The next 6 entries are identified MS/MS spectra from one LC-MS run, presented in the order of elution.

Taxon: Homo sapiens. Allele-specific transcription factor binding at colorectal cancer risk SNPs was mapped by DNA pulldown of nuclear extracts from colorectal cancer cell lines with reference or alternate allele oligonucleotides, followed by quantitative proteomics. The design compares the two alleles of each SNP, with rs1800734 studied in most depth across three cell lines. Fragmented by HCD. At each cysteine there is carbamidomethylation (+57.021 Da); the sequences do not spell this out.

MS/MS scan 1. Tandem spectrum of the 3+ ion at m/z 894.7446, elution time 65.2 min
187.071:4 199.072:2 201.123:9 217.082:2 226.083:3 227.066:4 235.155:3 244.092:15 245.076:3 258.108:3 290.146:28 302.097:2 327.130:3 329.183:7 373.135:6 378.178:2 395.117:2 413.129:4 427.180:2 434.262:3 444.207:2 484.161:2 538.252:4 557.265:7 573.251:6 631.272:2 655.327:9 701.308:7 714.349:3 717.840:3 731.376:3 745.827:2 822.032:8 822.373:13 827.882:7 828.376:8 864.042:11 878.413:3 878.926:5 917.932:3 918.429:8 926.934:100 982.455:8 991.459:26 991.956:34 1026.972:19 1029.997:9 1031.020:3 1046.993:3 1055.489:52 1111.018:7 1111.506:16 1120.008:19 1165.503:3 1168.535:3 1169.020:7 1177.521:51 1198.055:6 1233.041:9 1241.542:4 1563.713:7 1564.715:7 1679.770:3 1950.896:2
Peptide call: SLQDEGAEPTGYSAELSSEGIRDDR - 0.99
Monoisotopic mass: 2681.2053 Da
Mass error: +2.5 ppm
Order taken from the database: S1-L2, G11-Y12, S13-E19, G20-D23, D24-R25
Peak annotations: y2 290.146, y6 731.376, y13(2+) 717.840, y15(2+) 827.882, y16(2+) 878.413, y17(2+) 926.934, y18(2+) 991.459, y19(2+) 1026.972, y20(2+) 1055.489, y21(2+) 1120.008, y22(2+) 1177.521, y23(2+) 1241.542, b2 201.123, b3 329.183, b4 444.207, b5 573.251, b7 701.308, y6-NH3 714.349, y17-H2O(2+) 917.932, y17-NH3(2+) 918.429, y18-H2O(2+) 982.455, y21-H2O(2+) 1111.018, y21-NH3(2+) 1111.506, y22-NH3(2+) 1169.020, y23-NH3(2+) 1233.041, b4-NH3 427.180, int(EG) 187.071, int(SE-H2O) 199.072, int(SE) 217.082, int(DE-H2O) 227.066, int(QD) 244.092, int(DE) 245.076, int(EGA) 258.108, int(DEG) 302.097, int(QDE) 373.135, y15(2+) isotope 828.376, y18(2+) isotope 991.956

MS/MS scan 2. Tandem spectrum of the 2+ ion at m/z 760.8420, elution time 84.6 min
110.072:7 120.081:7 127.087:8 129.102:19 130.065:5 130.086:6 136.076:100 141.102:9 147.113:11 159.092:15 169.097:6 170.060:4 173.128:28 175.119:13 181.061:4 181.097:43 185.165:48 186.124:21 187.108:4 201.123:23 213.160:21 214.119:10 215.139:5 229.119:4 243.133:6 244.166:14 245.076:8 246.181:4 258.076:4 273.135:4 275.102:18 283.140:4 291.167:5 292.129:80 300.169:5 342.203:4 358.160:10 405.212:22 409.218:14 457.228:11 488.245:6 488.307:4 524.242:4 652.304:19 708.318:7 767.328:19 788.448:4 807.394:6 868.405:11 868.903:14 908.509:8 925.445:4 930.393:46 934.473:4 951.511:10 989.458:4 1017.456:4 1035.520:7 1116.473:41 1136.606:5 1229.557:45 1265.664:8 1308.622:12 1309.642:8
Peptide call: YQLWYDQDYAR - 0.99
Monoisotopic mass: 1519.6732 Da
Mass error: -2.5 ppm
Order taken from the database: Y1-Q2, Y9-A10
Peak annotations: y1 175.119, y3 409.218, y4 524.242, y5 652.304, y6 767.328, y7 930.393, y8 1116.473, y9 1229.557, b2 292.129, b3 405.212, b2-NH3 275.102, int(LW) 300.169, immonium Y 136.076, immonium W 159.092

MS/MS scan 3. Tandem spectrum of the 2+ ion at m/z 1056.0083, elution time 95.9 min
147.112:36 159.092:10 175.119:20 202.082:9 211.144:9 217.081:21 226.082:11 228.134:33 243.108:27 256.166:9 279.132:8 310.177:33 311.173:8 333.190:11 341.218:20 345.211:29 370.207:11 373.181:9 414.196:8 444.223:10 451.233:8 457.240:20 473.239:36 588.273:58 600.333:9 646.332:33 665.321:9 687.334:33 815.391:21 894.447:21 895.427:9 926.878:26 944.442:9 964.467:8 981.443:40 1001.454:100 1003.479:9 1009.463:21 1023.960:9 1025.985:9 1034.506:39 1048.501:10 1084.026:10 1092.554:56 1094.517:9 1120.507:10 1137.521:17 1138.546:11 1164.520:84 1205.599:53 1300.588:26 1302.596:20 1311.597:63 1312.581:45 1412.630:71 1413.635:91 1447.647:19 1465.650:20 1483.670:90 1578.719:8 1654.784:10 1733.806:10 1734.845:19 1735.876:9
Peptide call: AALNSK[Carbamyl]ATFYGEQVDYYK - 0.99
Monoisotopic mass: 2110.0007 Da
Mass error: +0.6 ppm
Order taken from the database: A1-L3
Peak annotations: y1 147.112, y2 310.177, y3 473.239, y4 588.273, y5 687.334, y6 815.391, y7 944.442, y8 1001.454, y9 1164.520, y10 1311.597, y11 1412.630, y12 1483.670, y13 1654.784, b3 256.166, b4 370.207, b5 457.240, y12-H2O 1465.650, b10-H2O 1092.554, int(NS) 202.082, int(LN) 228.134, int(NSK[Carbamyl]) 373.181, int(GEQV) 414.196, int(NSK[Carbamyl]A) 444.223, y11 isotope 1413.635

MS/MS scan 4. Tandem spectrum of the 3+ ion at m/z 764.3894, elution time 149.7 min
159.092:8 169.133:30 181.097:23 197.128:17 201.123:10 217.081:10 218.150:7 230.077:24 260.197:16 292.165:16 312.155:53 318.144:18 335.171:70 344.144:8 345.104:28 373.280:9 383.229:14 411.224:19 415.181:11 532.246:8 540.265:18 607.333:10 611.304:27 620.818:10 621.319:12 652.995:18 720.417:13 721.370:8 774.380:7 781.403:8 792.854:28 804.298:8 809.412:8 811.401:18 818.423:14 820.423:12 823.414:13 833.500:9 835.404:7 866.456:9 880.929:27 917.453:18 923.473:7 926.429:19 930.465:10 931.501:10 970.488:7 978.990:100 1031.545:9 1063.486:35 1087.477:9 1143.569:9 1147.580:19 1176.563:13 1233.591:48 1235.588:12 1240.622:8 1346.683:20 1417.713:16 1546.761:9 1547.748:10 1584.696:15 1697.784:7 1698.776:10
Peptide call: [Carbamyl]-YKPVDVEALGLHDYCDIIK - 0.90
Monoisotopic mass: 2290.1304 Da
Mass error: +7.0 ppm
Order taken from the database: Y1-K2, Y14-D16, I18-K19
Peak annotations: y2 260.197, y3 373.280, y6 811.401, y7 926.429, y8 1063.486, y8(2+) 532.246, y9 1176.563, y10 1233.591, y11 1346.683, y12 1417.713, y13 1546.761, y14(2+) 823.414, y15(2+) 880.929, y16(2+) 930.465, y17(2+) 978.990, y17(3+) 652.995, b2 335.171, b2-NH3 318.144, int(PV-CO) 169.133, int(PV) 197.128, int(PVD) 312.155, int(DVE) 344.144, int(PVDV) 411.224, int(DVEA) 415.181, int(PVDVE) 540.265, int(PVDVEA) 611.304

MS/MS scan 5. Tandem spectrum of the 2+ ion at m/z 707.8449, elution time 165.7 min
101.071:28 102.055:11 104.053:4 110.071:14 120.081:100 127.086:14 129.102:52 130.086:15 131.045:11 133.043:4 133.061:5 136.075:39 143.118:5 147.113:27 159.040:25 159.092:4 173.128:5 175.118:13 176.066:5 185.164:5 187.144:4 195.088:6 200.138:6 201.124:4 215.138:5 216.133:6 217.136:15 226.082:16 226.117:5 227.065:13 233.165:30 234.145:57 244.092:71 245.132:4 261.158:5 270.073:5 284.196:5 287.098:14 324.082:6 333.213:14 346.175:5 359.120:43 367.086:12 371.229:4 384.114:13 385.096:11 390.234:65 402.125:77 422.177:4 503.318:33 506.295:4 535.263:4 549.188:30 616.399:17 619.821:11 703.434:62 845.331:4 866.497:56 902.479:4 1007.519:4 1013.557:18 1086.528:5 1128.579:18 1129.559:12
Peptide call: [Carbamyl]-DQDFYSLLGVSK - 0.99
Monoisotopic mass: 1413.6776 Da
Mass error: -1.7 ppm
Order taken from the database: none
Peak annotations: y1 147.113, y2 234.145, y3 333.213, y4 390.234, y5 503.318, y6 616.399, y7 703.434, y8 866.497, y9 1013.557, b1 159.040, b2 287.098, b3 402.125, b4 549.188, y1-H2O 129.102, y1-NH3 130.086, y2-H2O 216.133, y11-H2O(2+) 619.821, b2-NH3 270.073, b3-H2O 384.114, b3-NH3 385.096, a1 131.045, int(SL-CO) 173.128, int(SL) 201.124, int(QD) 244.092, int(LLG) 284.196, int(SLLG) 371.229, immonium Q 101.071, immonium F 120.081, immonium Y 136.075

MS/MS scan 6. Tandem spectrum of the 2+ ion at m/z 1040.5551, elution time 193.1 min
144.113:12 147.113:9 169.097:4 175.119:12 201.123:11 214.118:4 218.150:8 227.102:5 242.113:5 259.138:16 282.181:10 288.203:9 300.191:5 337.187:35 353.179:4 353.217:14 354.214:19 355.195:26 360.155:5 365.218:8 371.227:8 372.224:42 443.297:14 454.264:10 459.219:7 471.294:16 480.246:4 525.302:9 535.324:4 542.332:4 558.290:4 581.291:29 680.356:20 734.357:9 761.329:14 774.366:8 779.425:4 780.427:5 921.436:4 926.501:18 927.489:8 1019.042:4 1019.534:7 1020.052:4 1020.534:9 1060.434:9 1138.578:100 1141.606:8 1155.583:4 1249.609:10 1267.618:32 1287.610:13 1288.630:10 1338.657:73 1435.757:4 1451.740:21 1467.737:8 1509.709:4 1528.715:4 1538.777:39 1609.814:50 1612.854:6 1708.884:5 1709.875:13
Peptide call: [Carbamyl]-KSLVASLAEPDFVVTDFAK - 0.98
Monoisotopic mass: 2079.0888 Da
Mass error: +3.3 ppm
Order taken from the database: K1-S2, P10-D11
Peak annotations: y1 147.113, y2 218.150, y3 365.218, y4 480.246, y5 581.291, y6 680.356, y7 779.425, y8 926.501, y10 1138.578, y11 1267.618, y12 1338.657, y13 1451.740, y14 1538.777, y15 1609.814, y16 1708.884, b2 259.138, b3 372.224, b4 471.294, b5 542.332, y2-NH3 201.123, y11-H2O 1249.609, b2-NH3 242.113, b3-H2O 354.214, b3-NH3 355.195, b4-NH3 454.264, b5-NH3 525.302, a1 144.113, a4 443.297, int(EP) 227.102, int(SLV-H2O) 282.181, int(SLV) 300.191, int(PDF) 360.155, int(SLVA) 371.227, int(PDFVV) 558.290